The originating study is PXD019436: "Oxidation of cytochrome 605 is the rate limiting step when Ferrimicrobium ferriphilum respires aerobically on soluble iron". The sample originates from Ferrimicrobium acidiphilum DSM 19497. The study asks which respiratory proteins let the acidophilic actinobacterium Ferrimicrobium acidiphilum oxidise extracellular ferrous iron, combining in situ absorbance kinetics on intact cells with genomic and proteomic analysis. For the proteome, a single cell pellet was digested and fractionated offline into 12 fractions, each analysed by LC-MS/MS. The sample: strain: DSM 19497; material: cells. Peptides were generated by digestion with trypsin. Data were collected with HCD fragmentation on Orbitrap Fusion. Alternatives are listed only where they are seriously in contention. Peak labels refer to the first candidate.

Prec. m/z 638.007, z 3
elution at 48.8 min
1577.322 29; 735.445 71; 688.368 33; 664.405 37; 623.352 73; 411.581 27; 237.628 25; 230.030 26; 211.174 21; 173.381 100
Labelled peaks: 623.352 y(12)²⁺; 664.405 y(6); 735.445 y(7)
First choice: [-17.0265]-QALELEPANEVAGYLLAK (confidence 60%)
Neutral mass: 1910.999 Da